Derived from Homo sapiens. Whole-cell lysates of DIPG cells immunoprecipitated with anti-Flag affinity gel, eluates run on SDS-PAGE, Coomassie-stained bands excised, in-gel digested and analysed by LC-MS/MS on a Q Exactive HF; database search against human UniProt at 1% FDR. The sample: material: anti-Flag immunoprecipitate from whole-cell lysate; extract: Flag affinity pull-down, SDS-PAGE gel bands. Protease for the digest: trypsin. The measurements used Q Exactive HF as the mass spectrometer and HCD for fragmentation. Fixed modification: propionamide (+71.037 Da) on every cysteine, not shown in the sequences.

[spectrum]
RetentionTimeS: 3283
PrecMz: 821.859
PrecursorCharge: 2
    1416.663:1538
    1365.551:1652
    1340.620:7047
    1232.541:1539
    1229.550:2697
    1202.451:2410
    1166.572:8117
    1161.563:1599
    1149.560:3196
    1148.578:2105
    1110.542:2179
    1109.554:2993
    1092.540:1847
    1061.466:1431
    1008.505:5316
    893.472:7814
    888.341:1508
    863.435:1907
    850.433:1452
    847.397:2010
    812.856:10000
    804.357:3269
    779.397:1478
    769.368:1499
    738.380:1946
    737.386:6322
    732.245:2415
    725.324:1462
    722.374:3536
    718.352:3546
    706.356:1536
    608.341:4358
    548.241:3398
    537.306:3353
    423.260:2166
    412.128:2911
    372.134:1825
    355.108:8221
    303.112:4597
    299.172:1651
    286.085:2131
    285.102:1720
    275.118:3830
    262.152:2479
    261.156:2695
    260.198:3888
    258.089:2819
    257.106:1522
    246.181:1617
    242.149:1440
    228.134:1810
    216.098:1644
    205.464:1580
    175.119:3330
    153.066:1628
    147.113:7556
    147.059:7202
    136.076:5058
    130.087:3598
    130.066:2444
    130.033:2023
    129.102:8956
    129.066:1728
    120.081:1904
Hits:
- QCCGTDGVEANYIK, 90%
Mods: only the fixed ones
Elemental formula: C67H107N19O25S2
Calculated monoisotopic mass: 1641.7127 Da
Bonds covered: 11 of 13
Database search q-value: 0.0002
From protein: Splicing factor 3B subunit 1 (SF3B1, O75533)
Organism: Homo sapiens
Labelled peaks:
129.102	y1-H2O
130.087	y1-NH3
136.076	immonium Y
147.113	y1
260.198	y2
275.118	a2
285.102	b2-H2O
286.085	b2-NH3
303.112	b2
423.260	y3
537.306	y4
608.341	y5
732.245	b6-H2O
737.386	y6
812.856	precursor-H2O²⁺
888.341	b8-H2O
893.472	y8
1008.505	y9
1109.554	y10
1166.572	y11
1202.451	b11-H2O
1340.620	y12